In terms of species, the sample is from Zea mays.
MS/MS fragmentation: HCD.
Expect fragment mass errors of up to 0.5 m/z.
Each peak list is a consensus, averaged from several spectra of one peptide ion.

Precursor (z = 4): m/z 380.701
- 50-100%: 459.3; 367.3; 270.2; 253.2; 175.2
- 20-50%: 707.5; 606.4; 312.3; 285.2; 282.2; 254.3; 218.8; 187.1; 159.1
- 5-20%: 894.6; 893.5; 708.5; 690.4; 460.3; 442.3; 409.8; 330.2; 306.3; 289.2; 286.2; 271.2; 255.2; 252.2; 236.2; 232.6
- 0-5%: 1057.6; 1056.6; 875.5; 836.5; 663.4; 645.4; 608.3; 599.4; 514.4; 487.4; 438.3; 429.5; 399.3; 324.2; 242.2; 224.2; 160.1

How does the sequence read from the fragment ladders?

The precursor appears at m/z 380.701 with charge 4+; its neutral mass is 1518.775 Da.

y series, read from the C-terminus, beginning at water plus a proton (19.018):
y1 175.2: +156.2 = R
y2 312.3: +137.1 = H
y3 459.3: +147.0 = F
y4 606.4: +147.1 = F
y5 707.5: +101.1 = T
y6 836.5: +129.0 = E
y7 893.5: +57.0 = G
y8 1056.6: +163.1 = Y
What remains between the final y ion and the whole peptide (MH+)? 463.2 = an unresolved gap

With a proton (1.007) as the starting point, the b ladder from the N-terminus reads:
b2 270.2: +269.2 = tentatively L/I + R, order unknown
b3 367.3: +97.1 = P

b 367.3 plus y 1056.6 differs from the neutral mass plus two protons by 96.9 = P

These steps get as far as {269.2}PPYGETFFHR, leaving the gaps open.

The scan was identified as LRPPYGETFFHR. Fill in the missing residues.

Gap 269.2 -> LR (269.185)
Peptide mass: 1518.773 Da (calculated).

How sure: confident
Peak identities:
  175.2 y1
  242.2 a2
  252.2 b2-18
  253.2 b2-17
  270.2 b2
  312.3 y2
  367.3 b3
  409.8 y6-18^2
  438.3 y7-18^2
  442.3 y3-17
  459.3 y3
  460.3 y3 M+1
  599.4 a5
  606.4 y4
  690.4 y5-17
  707.5 y5
  708.5 y5 M+1
  836.5 y6
  875.5 y7-18
  893.5 y7
  894.6 y7 M+1
  1056.6 y8
  1057.6 y8 M+1